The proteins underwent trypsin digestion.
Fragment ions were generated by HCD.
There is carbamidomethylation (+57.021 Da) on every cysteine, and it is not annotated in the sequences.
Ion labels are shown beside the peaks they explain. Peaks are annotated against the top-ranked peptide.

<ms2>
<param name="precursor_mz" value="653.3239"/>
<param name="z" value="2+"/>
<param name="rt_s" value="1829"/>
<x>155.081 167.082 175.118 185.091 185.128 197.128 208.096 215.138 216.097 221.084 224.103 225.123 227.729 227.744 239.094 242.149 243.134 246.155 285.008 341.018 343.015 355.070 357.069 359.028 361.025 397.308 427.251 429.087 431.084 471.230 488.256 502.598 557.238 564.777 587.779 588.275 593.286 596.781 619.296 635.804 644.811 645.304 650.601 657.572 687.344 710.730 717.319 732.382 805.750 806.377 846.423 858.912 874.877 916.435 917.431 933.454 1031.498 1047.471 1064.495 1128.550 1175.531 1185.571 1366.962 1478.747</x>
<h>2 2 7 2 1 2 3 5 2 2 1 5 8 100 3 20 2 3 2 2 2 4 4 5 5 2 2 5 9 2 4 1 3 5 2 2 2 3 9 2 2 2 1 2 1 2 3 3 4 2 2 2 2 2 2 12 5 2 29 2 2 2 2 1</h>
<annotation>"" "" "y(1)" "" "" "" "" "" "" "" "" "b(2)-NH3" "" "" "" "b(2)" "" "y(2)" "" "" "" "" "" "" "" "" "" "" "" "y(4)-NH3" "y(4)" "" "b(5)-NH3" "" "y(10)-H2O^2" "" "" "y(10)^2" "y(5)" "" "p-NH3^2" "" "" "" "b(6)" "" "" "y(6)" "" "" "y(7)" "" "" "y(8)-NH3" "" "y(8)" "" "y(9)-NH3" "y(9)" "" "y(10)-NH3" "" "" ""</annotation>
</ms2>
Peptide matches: {"IQMSNLMNQAR": "almost certain, 99%"}
Molecular formula: C52H92N18O17S2 | Monoisotopic mass: 1304.6329 Da | Error: +0.2 ppm | Neutral mass: 1304.633 Da